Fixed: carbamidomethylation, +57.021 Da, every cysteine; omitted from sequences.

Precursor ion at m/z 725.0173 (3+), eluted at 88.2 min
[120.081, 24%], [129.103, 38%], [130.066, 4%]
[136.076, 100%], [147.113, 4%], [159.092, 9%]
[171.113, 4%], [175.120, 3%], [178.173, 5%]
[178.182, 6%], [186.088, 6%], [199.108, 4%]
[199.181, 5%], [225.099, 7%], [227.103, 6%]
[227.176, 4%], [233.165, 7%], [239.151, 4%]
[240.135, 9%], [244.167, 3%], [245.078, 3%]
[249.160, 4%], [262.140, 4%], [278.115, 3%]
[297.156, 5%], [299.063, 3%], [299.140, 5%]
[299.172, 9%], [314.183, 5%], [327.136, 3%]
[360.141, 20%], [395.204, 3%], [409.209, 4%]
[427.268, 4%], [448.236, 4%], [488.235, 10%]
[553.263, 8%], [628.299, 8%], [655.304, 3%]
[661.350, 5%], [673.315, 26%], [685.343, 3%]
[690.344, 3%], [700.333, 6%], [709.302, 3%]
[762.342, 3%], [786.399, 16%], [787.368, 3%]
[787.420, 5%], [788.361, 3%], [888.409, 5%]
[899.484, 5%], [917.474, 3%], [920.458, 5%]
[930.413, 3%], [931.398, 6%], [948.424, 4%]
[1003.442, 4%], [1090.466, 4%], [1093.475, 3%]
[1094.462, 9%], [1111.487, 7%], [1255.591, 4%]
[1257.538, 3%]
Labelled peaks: [(360.141, "y3 +PED"), (488.235, "y4 +K"), (673.315, "y6 +GQ"), (786.399, "y7 +L"), (899.484, "y8 +I"), (762.342, "b7"), (948.424, "b8 +W"), (1111.487, "b9 +Y"), (245.078, "y2-H2O"), (655.304, "y6-H2O"), (930.413, "b8-H2O"), (931.398, "b8-NH3"), (1093.475, "b9-H2O"), (1094.462, "b9-NH3"), (233.165, "a2"), (171.113, "internal-LG"), (186.088, "internal-GQ"), (199.108, "internal-PE-CO"), (199.181, "internal-IL-CO"), (227.103, "internal-PE"), (227.176, "internal-IL"), (299.140, "internal-YY-CO"), (299.172, "internal-LGQ"), (314.183, "internal-GQK"), (327.136, "internal-YY"), (427.268, "internal-LGQK"), (120.081, "imm. F"), (136.076, "imm. Y"), (159.092, "imm. W")]
Ranking:
1) FLNTNGDWYYILGQKPED: good
Mods: none
Chemical formula: C101H141N23O31
Monoisotopic mass: 2172.0164 Da
Precursor error: +6.3 ppm
Intensity explained: 63%
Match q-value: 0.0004
Termini: one end was not made by the enzyme
Residues the ladder does not order: F1-D7, G13-Q14, P16-D18

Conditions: For digestion, trypsin was used. Measured on Orbitrap Fusion Lumos (HCD).